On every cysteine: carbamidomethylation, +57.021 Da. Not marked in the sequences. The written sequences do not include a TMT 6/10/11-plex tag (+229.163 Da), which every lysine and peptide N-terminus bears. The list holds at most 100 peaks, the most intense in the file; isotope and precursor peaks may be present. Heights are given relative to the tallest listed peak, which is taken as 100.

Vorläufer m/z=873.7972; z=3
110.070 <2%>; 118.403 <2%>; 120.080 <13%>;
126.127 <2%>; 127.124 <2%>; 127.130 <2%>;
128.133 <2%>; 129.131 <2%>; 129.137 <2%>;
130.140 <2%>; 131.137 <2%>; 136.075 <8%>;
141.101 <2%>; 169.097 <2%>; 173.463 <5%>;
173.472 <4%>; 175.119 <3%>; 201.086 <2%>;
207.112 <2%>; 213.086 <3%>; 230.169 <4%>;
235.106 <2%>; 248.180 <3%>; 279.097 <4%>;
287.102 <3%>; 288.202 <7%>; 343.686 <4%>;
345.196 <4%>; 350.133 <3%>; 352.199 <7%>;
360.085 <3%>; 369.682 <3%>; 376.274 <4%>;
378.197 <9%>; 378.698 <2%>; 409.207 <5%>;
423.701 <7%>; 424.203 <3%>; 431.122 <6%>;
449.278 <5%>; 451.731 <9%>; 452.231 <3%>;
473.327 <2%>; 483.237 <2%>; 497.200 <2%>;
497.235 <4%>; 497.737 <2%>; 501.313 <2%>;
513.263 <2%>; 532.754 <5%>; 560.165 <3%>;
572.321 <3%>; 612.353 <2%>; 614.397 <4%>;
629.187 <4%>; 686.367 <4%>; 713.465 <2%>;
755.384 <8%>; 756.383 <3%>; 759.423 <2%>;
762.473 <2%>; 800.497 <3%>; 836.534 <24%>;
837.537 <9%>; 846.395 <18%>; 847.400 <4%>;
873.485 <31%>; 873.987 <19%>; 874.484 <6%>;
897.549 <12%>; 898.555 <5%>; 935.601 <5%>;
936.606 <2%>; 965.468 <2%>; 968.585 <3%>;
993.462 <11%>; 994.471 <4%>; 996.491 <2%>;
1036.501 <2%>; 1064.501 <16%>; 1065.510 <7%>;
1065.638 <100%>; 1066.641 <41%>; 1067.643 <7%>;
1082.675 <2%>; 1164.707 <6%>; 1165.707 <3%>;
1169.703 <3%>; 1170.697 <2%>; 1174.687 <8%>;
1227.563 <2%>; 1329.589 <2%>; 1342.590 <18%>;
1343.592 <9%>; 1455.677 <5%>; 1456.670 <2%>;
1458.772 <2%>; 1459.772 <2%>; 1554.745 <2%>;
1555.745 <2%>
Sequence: N[Deamidated]LNNCFAYDLVPAPSVLAAALR (confidence 0.90); alternatively NLN[Deamidated]NCFAYDLVPAPSVLAAALR (confidence 0.05)
The fragments leave the site open.
Mods: deamidation on N1
Matched intensity: 60%
Bonds covered: 18 of 21
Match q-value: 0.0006
Source protein: Cytochrome c oxidase subunit 6, mitochondrial (CTHT_0028390, G0S7J7)
Taxon: Chaetomium thermophilum
Order not fixed by the main ion series: L2-N3
What each peak is, assuming the first: 120.08 immonium F, 126.13 reporter ion, 127.12 reporter ion, 127.13 reporter ion, 128.13 reporter ion, 129.13 reporter ion, 129.14 reporter ion, 130.14 reporter ion, 131.14 reporter ion, 136.08 immonium Y, 141.10 int(PA-28), 169.10 int(PA), 175.12 y1, 207.11 int(AY-28), 230.17 intact tag, 235.11 int(AY), 279.10 int(YD), 288.20 y2, 345.20 b1, 350.13 int(AYD), 449.28 y9(2+), 497.20 int(FAYD), 501.31 y5, 572.32 b3, 614.40 y6, 686.37 b4, 713.47 y7, 800.50 y8, 846.40 b5, 847.40 b5 isotope, 897.55 y9, 898.56 y9 isotope, 965.47 a6, 968.59 y10, 993.46 b6, 994.47 b6 isotope, 1036.50 a7, 1064.50 b7, 1065.51 b7 isotope, 1065.64 y11, 1066.64 y11 isotope, 1067.64 y11 2nd isotope, 1164.71 y12, 1165.71 y12 isotope, 1227.56 b8, 1342.59 b9, 1343.59 b9 isotope, 1455.68 b10, 1456.67 b10 isotope, 1554.75 b11, 1555.75 b11 isotope

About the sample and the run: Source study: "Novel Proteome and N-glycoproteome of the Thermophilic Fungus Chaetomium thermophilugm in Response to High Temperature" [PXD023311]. Material from Thermochaetoides thermophila was analysed. Sample conditions: strain: CGMCC 3.17990; material: mycelium; medium: CCM medium; time: 3 days growth; temperature: 30, 50 and 55 °C mixed in one TMT set; fraction: 17. Enzymatic digestion was performed using trypsin. Spectra were acquired by HCD fragmentation; the instrument was Q Exactive Plus.